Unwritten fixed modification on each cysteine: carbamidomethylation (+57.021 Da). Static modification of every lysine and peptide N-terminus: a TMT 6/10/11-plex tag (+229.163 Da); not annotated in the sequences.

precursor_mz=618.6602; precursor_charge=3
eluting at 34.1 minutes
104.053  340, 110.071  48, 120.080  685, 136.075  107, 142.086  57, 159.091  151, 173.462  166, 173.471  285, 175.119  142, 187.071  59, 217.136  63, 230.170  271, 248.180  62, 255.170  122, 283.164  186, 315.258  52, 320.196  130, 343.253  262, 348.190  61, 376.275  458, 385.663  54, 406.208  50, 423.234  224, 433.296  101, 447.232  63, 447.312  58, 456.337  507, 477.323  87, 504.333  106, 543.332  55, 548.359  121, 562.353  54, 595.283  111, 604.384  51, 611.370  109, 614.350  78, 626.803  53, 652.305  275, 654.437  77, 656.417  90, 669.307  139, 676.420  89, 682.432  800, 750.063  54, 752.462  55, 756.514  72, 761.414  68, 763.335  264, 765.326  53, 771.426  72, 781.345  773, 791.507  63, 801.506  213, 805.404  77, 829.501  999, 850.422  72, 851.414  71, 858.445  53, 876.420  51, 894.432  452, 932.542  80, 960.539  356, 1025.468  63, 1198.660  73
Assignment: IIPEFMLQ[+0.9840]GGDFTR (confidence 0.99)
Mods: deamidation on Q8; Theoretical neutral mass: 1852.9596 Da; Cleavages seen: 10 of 13; Protein: Peptidyl-prolyl cis-trans isomerase (CTHT_0055370, G0SBZ8); Taxon: Chaetomium thermophilum; Observed mass: 1852.959 Da
Marked peaks: 175.119 y1, 423.234 y3, 595.283 y5, 652.305 y6, 781.345 y7, 894.432 y8, 1025.468 y9, 343.253 b1, 456.337 b2, 682.432 b4, 829.501 b5, 960.539 b6, 406.208 y3-17, 763.335 y7-18, 876.420 y8-18, 315.258 a1, 654.437 a4, 801.506 a5, 932.542 a6, 187.071 internal-Q[+0.9840]G, 104.053 imm(M), 120.080 imm(F), 230.170 tag ion

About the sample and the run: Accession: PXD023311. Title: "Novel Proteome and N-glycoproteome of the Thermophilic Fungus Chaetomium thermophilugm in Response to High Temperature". Organism(s): Thermochaetoides thermophila. Sample conditions: strain: CGMCC 3.17990; material: mycelium; medium: CCM medium; time: 3 days growth; temperature: 30, 50 and 55 °C mixed in one TMT set; fraction: 2. Digestion enzyme: trypsin. For these measurements the instrument was Q Exactive Plus and fragmentation was done by HCD.